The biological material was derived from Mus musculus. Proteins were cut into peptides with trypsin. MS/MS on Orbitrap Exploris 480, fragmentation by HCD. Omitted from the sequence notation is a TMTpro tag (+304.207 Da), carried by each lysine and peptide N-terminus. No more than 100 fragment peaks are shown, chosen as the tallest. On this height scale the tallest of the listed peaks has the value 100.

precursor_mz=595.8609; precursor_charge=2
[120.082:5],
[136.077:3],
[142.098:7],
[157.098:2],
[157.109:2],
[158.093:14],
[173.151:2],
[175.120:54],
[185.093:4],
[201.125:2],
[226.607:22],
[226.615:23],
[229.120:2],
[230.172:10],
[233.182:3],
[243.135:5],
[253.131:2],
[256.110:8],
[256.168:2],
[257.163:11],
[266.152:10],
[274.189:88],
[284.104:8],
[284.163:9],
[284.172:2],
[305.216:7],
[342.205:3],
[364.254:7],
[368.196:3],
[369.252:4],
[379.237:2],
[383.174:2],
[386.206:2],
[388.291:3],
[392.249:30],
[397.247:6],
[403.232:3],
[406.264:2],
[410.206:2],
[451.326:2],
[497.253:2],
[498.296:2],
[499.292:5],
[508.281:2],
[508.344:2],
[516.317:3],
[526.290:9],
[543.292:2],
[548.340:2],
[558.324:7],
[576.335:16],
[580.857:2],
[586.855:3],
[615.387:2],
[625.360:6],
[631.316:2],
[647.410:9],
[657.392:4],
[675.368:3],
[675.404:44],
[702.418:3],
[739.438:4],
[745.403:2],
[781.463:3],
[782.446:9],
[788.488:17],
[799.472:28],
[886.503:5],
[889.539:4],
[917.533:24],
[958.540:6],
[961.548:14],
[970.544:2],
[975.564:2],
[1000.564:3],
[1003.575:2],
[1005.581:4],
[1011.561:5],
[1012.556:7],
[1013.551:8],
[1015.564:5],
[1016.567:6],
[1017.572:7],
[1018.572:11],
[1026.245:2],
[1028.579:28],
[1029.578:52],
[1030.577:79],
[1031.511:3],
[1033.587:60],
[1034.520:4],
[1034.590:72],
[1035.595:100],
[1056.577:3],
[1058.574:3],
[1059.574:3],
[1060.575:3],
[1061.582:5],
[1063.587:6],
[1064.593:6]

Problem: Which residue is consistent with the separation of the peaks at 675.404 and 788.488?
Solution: Spacing 113.084 -> leucine or isoleucine (L/I), residue mass 113.084.

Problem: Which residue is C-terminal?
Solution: That is arginine (R).

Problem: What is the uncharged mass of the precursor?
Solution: Neutral mass: 1189.707 Da; formula: (m/z − 1.00728) × 2.

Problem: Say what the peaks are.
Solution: 157.11 (y1-H2O); 158.09 (y1-NH3); 175.12 (y1); 257.16 (y2-NH3); 266.15 (int. PSV-H2O); 274.19 (y2); 284.16 (int. PSV); 305.22 (intact tag); 342.21 (int. VLE); 364.25 (a1); 386.21 (y3-NH3); 392.25 (b1); 397.25 (int. PSVL); 403.23 (y3); 499.29 (y4-NH3); 516.32 (y4); 526.29 (int. PSVLE); 548.34 (a3); 558.32 (b3-H2O); 576.34 (b3); 586.86 (precursor-H2O^2+); 615.39 (y5); 625.36 (int. PSVLEV); 647.41 (a4); 657.39 (b4-H2O); 675.40 (b4); 702.42 (y6); 781.46 (y7-H2O); 782.45 (y7-NH3); 788.49 (b5); 799.47 (y7); 889.54 (a6); 917.53 (b6)

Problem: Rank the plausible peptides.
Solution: SPSVLEVR (secure)

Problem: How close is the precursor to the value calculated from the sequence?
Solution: The calculated m/z equals 595.8568; accordingly, the error equals +6.8 ppm.